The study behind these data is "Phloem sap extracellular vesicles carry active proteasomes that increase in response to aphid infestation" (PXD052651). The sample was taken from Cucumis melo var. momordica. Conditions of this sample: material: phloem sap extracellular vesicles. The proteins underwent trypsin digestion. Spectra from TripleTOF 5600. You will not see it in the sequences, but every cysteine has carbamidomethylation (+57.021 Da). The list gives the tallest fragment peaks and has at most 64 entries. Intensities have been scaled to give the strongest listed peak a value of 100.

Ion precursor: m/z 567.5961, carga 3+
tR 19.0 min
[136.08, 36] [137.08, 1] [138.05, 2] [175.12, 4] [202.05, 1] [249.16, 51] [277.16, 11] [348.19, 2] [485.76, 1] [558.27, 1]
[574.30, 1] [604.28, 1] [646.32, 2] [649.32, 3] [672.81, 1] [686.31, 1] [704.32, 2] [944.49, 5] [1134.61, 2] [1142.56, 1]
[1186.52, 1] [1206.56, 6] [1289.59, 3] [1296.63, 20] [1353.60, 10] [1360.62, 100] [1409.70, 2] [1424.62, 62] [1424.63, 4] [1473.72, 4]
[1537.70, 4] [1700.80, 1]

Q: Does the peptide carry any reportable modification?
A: Yes. The peptide carries the following: oxidation on M4 and oxidation on M5.

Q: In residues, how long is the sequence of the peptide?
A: A total of 13 residues.

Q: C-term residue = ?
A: R = arginine.

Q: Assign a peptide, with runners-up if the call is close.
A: YIAM[+15.9949]M[+15.9949]DLQERNER (very high)

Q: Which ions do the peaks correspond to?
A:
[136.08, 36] [Imm-Y] [137.08, 1] [Imm-Y M+1] [138.05, 2] [unassigned] [175.12, 4] [y1] [202.05, 1] [unassigned] [249.16, 51] [a2] [277.16, 11] [b2] [348.19, 2] [b3] [485.76, 1] [unassigned] [558.27, 1] [unassigned]
[574.30, 1] [y4] [604.28, 1] [unassigned] [646.32, 2] [unassigned] [649.32, 3] [unassigned] [672.81, 1] [unassigned] [686.31, 1] [y5-NH3] [704.32, 2] [unassigned] [944.49, 5] [y7] [1134.61, 2] [unassigned] [1142.56, 1] [y9-CH4SO]
[1186.52, 1] [unassigned] [1206.56, 6] [y9] [1289.59, 3] [y10-CH4SO] [1296.63, 20] [unassigned] [1353.60, 10] [y10] [1360.62, 100] [y11-CH4SO] [1409.70, 2] [unassigned] [1424.62, 62] [unassigned] [1424.63, 4] [y11] [1473.72, 4] [y12-CH4SO]
[1537.70, 4] [y12] [1700.80, 1] [unassigned]

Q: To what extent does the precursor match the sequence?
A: Taking 567.5959 as the calculated m/z, the error equals +0.4 ppm.

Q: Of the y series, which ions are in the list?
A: y1, y4, y7, y9, y10, y11 and y12.

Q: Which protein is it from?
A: Malic enzyme (E6C27_scaffold82G003800, A0A5A7VH34), residues 108 to 120.

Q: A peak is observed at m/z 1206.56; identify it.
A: m/z 1206.56 is labelled y9, which refers to the last 9 residues (MDLQERNER), charge 1+.